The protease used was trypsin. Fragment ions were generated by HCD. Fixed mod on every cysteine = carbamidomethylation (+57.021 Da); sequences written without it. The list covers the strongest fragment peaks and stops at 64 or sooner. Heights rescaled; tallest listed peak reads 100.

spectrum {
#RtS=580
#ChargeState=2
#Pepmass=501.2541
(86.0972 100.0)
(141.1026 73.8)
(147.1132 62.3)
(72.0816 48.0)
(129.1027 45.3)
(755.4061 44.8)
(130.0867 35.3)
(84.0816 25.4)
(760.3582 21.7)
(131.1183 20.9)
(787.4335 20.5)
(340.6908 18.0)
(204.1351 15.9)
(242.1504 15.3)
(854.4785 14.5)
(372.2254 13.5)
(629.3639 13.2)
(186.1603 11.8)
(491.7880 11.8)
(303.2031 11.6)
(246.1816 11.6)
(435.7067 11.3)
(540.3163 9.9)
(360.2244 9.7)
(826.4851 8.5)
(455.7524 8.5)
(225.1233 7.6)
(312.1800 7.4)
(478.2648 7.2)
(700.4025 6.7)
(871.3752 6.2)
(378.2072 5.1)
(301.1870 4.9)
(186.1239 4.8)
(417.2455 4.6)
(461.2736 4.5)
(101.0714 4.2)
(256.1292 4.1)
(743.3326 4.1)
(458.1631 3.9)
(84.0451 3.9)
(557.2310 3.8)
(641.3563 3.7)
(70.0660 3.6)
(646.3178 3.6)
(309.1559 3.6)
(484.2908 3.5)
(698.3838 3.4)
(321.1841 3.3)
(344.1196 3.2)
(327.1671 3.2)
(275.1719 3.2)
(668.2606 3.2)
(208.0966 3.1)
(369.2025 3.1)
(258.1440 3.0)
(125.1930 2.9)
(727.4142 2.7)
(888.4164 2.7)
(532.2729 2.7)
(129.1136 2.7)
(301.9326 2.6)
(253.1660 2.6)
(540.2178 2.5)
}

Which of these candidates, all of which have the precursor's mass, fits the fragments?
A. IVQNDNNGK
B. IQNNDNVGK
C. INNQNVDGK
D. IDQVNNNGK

IQNNDNVGK (B).

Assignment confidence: 0.99
Annotated peaks:
immonium L/I 86.0972
y1+ 147.1132
immonium V 72.0816
y1-H2O+ 129.1027
y1-NH3+ 130.0867
immonium K-NH3 84.0816
y7+ 760.3582
y2+ 204.1351
b2+ 242.1504
y3+ 303.2031
y8-H2O++ 435.7067
b2-NH3+ 225.1233
y2-H2O+ 186.1239
y4+ 417.2455
immonium Q 101.0714
y7-NH3+ 743.3326
int(NNDN) 458.1631
immonium Q-NH3 84.0451
y6+ 646.3178
int(NND) 344.1196
y8+ 888.4164
y5+ 532.2729